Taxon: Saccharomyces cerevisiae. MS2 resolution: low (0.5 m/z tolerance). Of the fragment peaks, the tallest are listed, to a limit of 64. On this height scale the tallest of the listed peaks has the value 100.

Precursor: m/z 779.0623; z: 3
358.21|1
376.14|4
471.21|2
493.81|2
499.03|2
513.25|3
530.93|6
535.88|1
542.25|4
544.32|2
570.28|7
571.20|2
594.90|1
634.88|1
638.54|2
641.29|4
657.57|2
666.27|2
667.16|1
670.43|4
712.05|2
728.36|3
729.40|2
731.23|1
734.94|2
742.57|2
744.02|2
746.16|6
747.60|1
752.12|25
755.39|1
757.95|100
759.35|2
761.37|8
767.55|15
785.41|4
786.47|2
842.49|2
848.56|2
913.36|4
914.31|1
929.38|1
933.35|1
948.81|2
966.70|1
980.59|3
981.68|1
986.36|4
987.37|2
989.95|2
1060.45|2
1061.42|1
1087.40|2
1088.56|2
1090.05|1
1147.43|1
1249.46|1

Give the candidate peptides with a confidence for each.
* (tmt)-QLAQDQM(ox)STTGSNSAGHK(tmt) | very strong

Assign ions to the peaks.
* 767.55 = y13-NH3++
* 570.28 = y3
* 641.29 = y4
* 670.43 = b4
* 376.14 = y1
* 785.41 = b5
* 986.36 = y8
* 913.36 = b6
* 542.25 = b3
* 728.36 = y5
* 513.25 = y2
* 493.81 = y8++
* 786.47 = b5 13C
* 842.49 = y6
* 1060.45 = b7
* 571.20 = y3 13C
* 729.40 = y5 13C
* 987.37 = y8 13C
* 914.31 = b6 13C
* 1061.42 = b7 13C

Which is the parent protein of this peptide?
Clustered mitochondria protein 1 (CLU1, Q03690), residues 1211 to 1228.

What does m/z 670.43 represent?
m/z 670.43 represents b4, namely the first 4 residues (QLAQ), charge 1+.